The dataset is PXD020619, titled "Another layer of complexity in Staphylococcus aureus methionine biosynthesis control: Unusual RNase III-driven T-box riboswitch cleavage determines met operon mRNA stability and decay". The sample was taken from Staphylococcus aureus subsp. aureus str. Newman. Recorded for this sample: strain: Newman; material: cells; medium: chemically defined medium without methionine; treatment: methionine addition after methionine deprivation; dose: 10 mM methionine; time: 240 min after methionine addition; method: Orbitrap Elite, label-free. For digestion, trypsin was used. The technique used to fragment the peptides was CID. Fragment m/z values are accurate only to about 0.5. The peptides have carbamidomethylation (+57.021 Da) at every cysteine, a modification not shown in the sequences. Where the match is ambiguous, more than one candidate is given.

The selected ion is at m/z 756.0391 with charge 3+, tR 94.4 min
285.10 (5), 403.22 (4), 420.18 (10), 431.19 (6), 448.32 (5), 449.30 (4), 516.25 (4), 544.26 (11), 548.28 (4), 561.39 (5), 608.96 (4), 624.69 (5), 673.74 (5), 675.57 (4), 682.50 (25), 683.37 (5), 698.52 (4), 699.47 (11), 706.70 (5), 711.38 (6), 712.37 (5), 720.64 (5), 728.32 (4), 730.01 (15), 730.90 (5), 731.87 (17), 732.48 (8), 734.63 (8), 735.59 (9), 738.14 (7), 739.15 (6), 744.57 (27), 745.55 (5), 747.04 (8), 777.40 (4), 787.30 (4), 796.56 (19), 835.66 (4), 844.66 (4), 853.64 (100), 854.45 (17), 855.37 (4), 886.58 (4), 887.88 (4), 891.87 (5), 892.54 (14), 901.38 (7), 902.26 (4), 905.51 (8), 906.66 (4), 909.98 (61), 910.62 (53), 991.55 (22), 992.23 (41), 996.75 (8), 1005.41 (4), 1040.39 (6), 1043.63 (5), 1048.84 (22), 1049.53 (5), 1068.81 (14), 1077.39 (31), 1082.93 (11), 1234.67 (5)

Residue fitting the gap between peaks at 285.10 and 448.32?
Difference 163.22, in line with tyrosine (Y) (residue mass 163.06).

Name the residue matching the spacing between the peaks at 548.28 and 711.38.
Observed difference: 163.10. Matching residue: tyrosine (Y). Residue mass: 163.06.

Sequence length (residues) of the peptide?
A total of 18 residues.

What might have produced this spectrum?
LGNYLNEVFEYNVYVHHR (confidence 0.99)

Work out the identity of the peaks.
548.28: y4; 711.38: y5; 608.96: y9²⁺; 682.50: y10²⁺; 731.87: y11²⁺; 796.56: y12²⁺; 853.64: y13²⁺; 991.55: y15²⁺; 1048.84: y16²⁺; 699.47: y16³⁺; 1077.39: y17²⁺; 285.10: b3; 448.32: b4; 561.39: b5; 420.18: a4; 544.26: b5-NH3 or y8²⁺

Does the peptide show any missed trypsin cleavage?
None were missed.

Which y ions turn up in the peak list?
y4, y5, y9, y10, y11, y12, y13, y15, y16 and y17.

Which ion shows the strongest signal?
That peak, m/z 853.64, is y13²⁺: the last 13 residues (NEVFEYNVYVHHR), charge 2+.